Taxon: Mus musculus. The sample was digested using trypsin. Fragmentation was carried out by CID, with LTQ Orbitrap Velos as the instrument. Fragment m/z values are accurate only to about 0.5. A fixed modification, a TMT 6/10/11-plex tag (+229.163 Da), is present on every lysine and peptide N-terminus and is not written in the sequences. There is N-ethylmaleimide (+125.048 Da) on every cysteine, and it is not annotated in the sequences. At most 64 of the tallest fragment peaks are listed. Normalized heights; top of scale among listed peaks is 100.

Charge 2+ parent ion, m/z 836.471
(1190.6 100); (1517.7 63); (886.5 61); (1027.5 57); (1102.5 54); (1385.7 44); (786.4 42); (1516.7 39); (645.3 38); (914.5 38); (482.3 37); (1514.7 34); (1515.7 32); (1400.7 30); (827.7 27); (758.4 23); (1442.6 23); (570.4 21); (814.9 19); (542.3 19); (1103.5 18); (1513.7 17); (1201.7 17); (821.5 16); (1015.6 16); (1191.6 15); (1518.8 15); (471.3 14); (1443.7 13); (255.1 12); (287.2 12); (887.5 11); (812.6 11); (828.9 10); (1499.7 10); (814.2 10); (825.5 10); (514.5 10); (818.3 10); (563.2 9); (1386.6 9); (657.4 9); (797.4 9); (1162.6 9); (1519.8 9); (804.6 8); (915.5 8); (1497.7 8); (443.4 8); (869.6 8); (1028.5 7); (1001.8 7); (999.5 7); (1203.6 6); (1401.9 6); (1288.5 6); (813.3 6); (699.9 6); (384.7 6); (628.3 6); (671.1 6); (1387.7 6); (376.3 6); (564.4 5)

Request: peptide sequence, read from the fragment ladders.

The 2+ precursor at m/z 836.471 corresponds to a neutral mass of 1670.927 Da.

y ladder, starting at 19.018 for water plus a proton, read from the C-terminus:
y? 482.3: +463.3 = residues not identified by this step
y? 645.3: +163.0 = Y
y? 758.4: +113.1 = L/I
y? 886.5: +128.1 = Q
y? 1015.6: +129.1 = E
y? 1102.5: +86.9 = S
y? 1201.7: +99.2 = V
y? 1288.5: +86.8 = S
y? 1385.7: +97.2 = P
From the final y ion to the whole peptide (MH+): 286.2 = G with the terminal +229.16

b series (read from the N-terminus; start 1.007, a proton):
b1 287.2: +286.2 = G with the terminal +229.16
b3 471.3: +184.1 = tentatively A + L/I, or P + S, order unknown
b4 570.4: +99.1 = V
b5 657.4: +87.0 = S
b6 786.4: +129.0 = E
b7 914.5: +128.1 = Q
b8 1027.5: +113.0 = L/I
b9 1190.6: +163.1 = Y
b11 1400.7: +210.1 = tentatively L/I + P, order unknown
b12 1497.7: +97.0 = P
Final b -> MH+ less water: 156.2 = R

Putting the steps together: GPSVSEQLY{210.1}PR. This is not a full sequence. Mass does not tell L from I, so L stands for either.

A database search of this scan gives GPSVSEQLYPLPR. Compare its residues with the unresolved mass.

210.1 Da is PL, whose residues add up to 210.137.
Its calculated mass is 1670.919 Da, and the precursor gives 1670.927.

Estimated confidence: confident, 99%
Fragment ions:
482.3,y4
645.3,y5
758.4,y6
886.5,y7
1015.6,y8
1102.5,y9
1201.7,y10
1288.5,y11
1385.7,y12
287.2,b1
471.3,b3
570.4,b4
657.4,b5
786.4,b6
914.5,b7
1027.5,b8
1190.6,b9
1400.7,b11
1497.7,b12
255.1,y2-NH3
628.3,y5-NH3
443.4,a3
542.3,a4
999.5,a8
1162.6,a9
827.7,parent-H2O^2
887.5,y7 13C
915.5,b7 13C
1028.5,b8 13C
1103.5,y9 13C
1191.6,b9 13C
1386.6,y12 13C
1401.9,b11 13C